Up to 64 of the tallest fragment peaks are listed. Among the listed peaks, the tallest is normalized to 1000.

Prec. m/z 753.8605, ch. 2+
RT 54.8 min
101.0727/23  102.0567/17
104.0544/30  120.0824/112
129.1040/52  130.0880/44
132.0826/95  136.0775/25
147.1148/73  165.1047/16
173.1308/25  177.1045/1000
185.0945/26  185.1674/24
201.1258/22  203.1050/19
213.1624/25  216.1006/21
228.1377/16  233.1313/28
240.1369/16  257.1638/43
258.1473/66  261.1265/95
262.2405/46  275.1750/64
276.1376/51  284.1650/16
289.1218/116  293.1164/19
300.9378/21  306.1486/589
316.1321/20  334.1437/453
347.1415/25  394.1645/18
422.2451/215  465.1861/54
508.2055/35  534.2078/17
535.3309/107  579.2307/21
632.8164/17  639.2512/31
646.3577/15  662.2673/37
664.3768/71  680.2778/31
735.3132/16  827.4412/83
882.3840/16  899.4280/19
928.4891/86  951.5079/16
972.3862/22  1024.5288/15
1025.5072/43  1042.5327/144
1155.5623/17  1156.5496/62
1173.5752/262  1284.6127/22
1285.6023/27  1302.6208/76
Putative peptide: (+57.02)-FEMNTYEIFQK [75%]
Precursor neutral mass: 1505.706 Da
Peak identities:
101.0727/23[immonium Q]  102.0567/17[immonium E]
104.0544/30[immonium M]  120.0824/112[immonium F]
129.1040/52[y1-H2O]  130.0880/44[y1-NH3]
132.0826/95[?]  136.0775/25[immonium Y]
147.1148/73[y1]  165.1047/16[?]
173.1308/25[?]  177.1045/1000[a1]
185.0945/26[?]  185.1674/24[?]
201.1258/22[?]  203.1050/19[?]
213.1624/25[?]  216.1006/21[int NT]
228.1377/16[?]  233.1313/28[?]
240.1369/16[?]  257.1638/43[y2-H2O]
258.1473/66[y2-NH3]  261.1265/95[?]
262.2405/46[?]  275.1750/64[y2]
276.1376/51[int FQ]  284.1650/16[?]
289.1218/116[?]  293.1164/19[int YE]
300.9378/21[?]  306.1486/589[a2]
316.1321/20[b2-H2O]  334.1437/453[b2]
347.1415/25[int MNT]  394.1645/18[int TYE]
422.2451/215[y3]  465.1861/54[b3]
508.2055/35[?]  534.2078/17[?]
535.3309/107[y4]  579.2307/21[b4]
632.8164/17[?]  639.2512/31[?]
646.3577/15[y5-H2O]  662.2673/37[b5-H2O]
664.3768/71[y5]  680.2778/31[b5]
735.3132/16[?]  827.4412/83[y6]
882.3840/16[?]  899.4280/19[?]
928.4891/86[y7]  951.5079/16[?]
972.3862/22[b7]  1024.5288/15[y8-H2O]
1025.5072/43[y8-NH3]  1042.5327/144[y8]
1155.5623/17[y9-H2O]  1156.5496/62[y9-NH3]
1173.5752/262[y9]  1284.6127/22[y10-H2O]
1285.6023/27[y10-NH3]  1302.6208/76[y10]

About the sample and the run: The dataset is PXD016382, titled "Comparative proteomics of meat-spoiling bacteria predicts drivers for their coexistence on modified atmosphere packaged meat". Conditions of this sample: material: bacterial cells; medium: meat simulation medium; time: exponential growth phase. Enzymatic digestion was performed using trypsin. For these measurements the instrument was Q Exactive HF-X and fragmentation was done by HCD.